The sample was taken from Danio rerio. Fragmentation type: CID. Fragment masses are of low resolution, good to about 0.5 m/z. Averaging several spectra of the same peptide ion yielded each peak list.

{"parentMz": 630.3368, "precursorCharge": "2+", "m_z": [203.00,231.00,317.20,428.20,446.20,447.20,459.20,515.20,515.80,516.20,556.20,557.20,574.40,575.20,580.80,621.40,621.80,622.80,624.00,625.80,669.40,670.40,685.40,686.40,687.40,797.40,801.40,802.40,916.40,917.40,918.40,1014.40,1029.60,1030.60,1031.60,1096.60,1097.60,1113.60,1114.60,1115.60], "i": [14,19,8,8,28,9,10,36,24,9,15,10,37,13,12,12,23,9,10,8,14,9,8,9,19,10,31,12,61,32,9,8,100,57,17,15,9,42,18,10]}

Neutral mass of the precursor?
Result 1258.659 Da; calc: (m/z − 1.00728) × 2.

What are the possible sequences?
VMIDNLQEAVK
Est. probability: 0.99

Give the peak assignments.
ion	m/z
y3	317.20
y4	446.20
y5	574.40
y6	687.40
y7	801.40
y8	916.40
y9	1029.60
y9++	515.20
y10++	580.80
b2	231.00
b4	459.20
b6	686.40
b9	1014.40
b10	1113.60
y4-H2O	428.20
b7-NH3	797.40
b10-NH3	1096.60
a2	203.00
b5-NH3 or y5-H2O	556.20
b6-NH3 or y6-H2O	669.40
prec-H2O++	621.40
y4 13C	447.20
y7 13C	802.40
y8 13C	917.40
y9 13C	1030.60
b10-NH3 13C	1097.60
b10 13C	1114.60